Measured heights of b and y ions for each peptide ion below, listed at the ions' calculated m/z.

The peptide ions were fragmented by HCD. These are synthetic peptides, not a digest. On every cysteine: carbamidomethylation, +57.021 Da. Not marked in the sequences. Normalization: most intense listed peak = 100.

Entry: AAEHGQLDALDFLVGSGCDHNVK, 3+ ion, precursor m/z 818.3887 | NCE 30
mass: 143.081 | i: 2 | label: b2
mass: 147.113 | i: 10 | label: y1
mass: 246.181 | i: 3 | label: y2
mass: 360.224 | i: 6 | label: y3
mass: 409.183 | i: 3 | label: b4
mass: 411.691 | i: 4 | label: b8²⁺
mass: 415.185 | i: 9 | label: y7²⁺
mass: 447.209 | i: 16 | label: b9²⁺
mass: 458.701 | i: 7 | label: y8²⁺
mass: 466.204 | i: 3 | label: b5
mass: 487.211 | i: 13 | label: y9²⁺
mass: 497.283 | i: 18 | label: y4
mass: 503.751 | i: 3 | label: b10²⁺
mass: 536.746 | i: 12 | label: y10²⁺
mass: 561.265 | i: 41 | label: b11²⁺
mass: 594.263 | i: 9 | label: b6
mass: 612.310 | i: 6 | label: y5
mass: 634.799 | i: 10 | label: b12²⁺
mass: 707.347 | i: 12 | label: b7
mass: 822.374 | i: 20 | label: b8
mass: 829.362 | i: 21 | label: y7
mass: 893.411 | i: 30 | label: b9
mass: 916.394 | i: 24 | label: y8
mass: 973.416 | i: 100 | label: y9
mass: 1006.495 | i: 13 | label: b10
mass: 1072.484 | i: 48 | label: y10
mass: 1121.522 | i: 59 | label: b11
mass: 1185.568 | i: 9 | label: y11
mass: 1268.591 | i: 31 | label: b12
mass: 1381.675 | i: 9 | label: b13

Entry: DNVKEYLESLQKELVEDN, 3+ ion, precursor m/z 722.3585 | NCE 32
mass: 133.061 | i: 100 | label: y1
mass: 230.077 | i: 84 | label: b2
mass: 248.088 | i: 51 | label: y2
mass: 329.146 | i: 20 | label: b3
mass: 377.130 | i: 26 | label: y3
mass: 476.199 | i: 9 | label: y4
mass: 496.240 | i: 9 | label: b8²⁺
mass: 539.756 | i: 7 | label: b9²⁺
mass: 586.283 | i: 26 | label: b5
mass: 749.346 | i: 47 | label: b6
mass: 788.896 | i: 70 | label: b13²⁺
mass: 845.438 | i: 49 | label: b14²⁺
mass: 846.420 | i: 19 | label: y7
mass: 862.430 | i: 38 | label: b7
mass: 894.973 | i: 20 | label: b15²⁺
mass: 959.494 | i: 13 | label: b16²⁺
mass: 974.479 | i: 17 | label: y8
mass: 991.473 | i: 27 | label: b8
mass: 1017.007 | i: 12 | label: b17²⁺
mass: 1078.505 | i: 20 | label: b9
mass: 1191.589 | i: 10 | label: b10
mass: 1319.648 | i: 11 | label: b11

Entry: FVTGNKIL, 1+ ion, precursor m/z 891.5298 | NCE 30
mass: 247.144 | i: 18 | label: b2
mass: 348.192 | i: 7 | label: b3
mass: 373.281 | i: 19 | label: y3
mass: 487.324 | i: 8 | label: y4
mass: 519.256 | i: 21 | label: b5
mass: 544.345 | i: 8 | label: y5
mass: 645.393 | i: 33 | label: y6
mass: 647.351 | i: 45 | label: b6
mass: 760.435 | i: 100 | label: b7

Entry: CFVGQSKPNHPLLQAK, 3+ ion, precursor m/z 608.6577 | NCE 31
mass: 147.113 | i: 12 | label: y1
mass: 218.150 | i: 8 | label: y2
mass: 308.106 | i: 60 | label: b2
mass: 335.218 | i: 13 | label: y6²⁺
mass: 346.208 | i: 7 | label: y3
mass: 407.175 | i: 21 | label: b3
mass: 459.293 | i: 7 | label: y4
mass: 464.196 | i: 2 | label: b4
mass: 509.296 | i: 12 | label: y9²⁺
mass: 573.343 | i: 6 | label: y10²⁺
mass: 578.272 | i: 2 | label: b10²⁺
mass: 616.859 | i: 17 | label: y11²⁺
mass: 626.798 | i: 2 | label: b11²⁺
mass: 669.429 | i: 35 | label: y6
mass: 680.888 | i: 5 | label: y12²⁺
mass: 709.399 | i: 100 | label: y13²⁺
mass: 758.933 | i: 80 | label: y14²⁺
mass: 803.912 | i: 2 | label: b14²⁺
mass: 806.488 | i: 2 | label: y7
mass: 832.468 | i: 10 | label: y15²⁺
mass: 1017.584 | i: 34 | label: y9
mass: 1155.536 | i: 2 | label: b10
mass: 1232.711 | i: 2 | label: y11

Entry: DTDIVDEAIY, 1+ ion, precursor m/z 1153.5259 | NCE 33
mass: 217.082 | i: 15 | label: b2
mass: 295.165 | i: 3 | label: y2
mass: 332.109 | i: 100 | label: b3
mass: 445.193 | i: 58 | label: b4
mass: 544.261 | i: 19 | label: b5
mass: 659.288 | i: 6 | label: b6
mass: 788.331 | i: 10 | label: b7
mass: 859.368 | i: 8 | label: b8

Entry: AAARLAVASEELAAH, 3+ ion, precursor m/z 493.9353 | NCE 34
mass: 143.081 | i: 6 | label: b2
mass: 156.077 | i: 100 | label: y1
mass: 185.614 | i: 1 | label: b4²⁺
mass: 206.121 | i: 2 | label: y4²⁺
mass: 227.114 | i: 46 | label: y2
mass: 242.156 | i: 2 | label: b5²⁺
mass: 277.674 | i: 9 | label: b6²⁺
mass: 298.151 | i: 34 | label: y3
mass: 327.208 | i: 4 | label: b7²⁺
mass: 370.220 | i: 9 | label: b4
mass: 411.235 | i: 27 | label: y4
mass: 483.304 | i: 14 | label: b5
mass: 540.278 | i: 25 | label: y5
mass: 554.341 | i: 72 | label: b6
mass: 653.409 | i: 70 | label: b7
mass: 669.320 | i: 11 | label: y6
mass: 704.881 | i: 2 | label: y14²⁺
mass: 724.446 | i: 32 | label: b8
mass: 756.352 | i: 17 | label: y7
mass: 811.478 | i: 11 | label: b9
mass: 827.389 | i: 7 | label: y8
mass: 940.521 | i: 5 | label: b10
mass: 1069.564 | i: 4 | label: b11
mass: 1182.648 | i: 3 | label: b12